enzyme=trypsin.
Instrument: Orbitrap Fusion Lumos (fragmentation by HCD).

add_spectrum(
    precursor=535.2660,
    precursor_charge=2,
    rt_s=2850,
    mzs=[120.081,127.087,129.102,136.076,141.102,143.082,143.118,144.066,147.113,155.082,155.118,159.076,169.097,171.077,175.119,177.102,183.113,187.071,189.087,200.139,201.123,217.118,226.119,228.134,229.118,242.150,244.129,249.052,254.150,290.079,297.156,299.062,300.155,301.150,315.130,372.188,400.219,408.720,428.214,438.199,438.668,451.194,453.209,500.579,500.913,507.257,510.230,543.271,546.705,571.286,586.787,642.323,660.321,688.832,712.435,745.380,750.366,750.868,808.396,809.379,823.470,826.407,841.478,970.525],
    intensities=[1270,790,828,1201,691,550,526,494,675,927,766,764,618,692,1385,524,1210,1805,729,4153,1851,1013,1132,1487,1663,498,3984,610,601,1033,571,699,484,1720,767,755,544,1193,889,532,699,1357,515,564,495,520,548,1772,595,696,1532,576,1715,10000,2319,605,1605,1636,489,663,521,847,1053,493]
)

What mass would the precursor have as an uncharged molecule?
The expression (m/z − 1.00728) × 2 evaluates to 1068.517 Da.

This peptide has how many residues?
Number of residues: 13.

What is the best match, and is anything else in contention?
GEIGAVGNAGPAG
Estimated confidence: almost certain

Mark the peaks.
244.129 is y3, 301.150 is y4, 372.188 is y5, 642.323 is y8, 187.071 is b2, 300.155 is b3, 428.214 is b5, 826.407 is b10, 226.119 is y3-H2O, 808.396 is b10-H2O, 809.379 is b10-NH3, 159.076 is a2, 400.219 is a5

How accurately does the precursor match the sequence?
With a calculated m/z of 535.2673, the error comes to -2.4 ppm.

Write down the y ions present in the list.
y3, y4, y5 and y8.

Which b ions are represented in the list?
b2, b3, b5 and b10.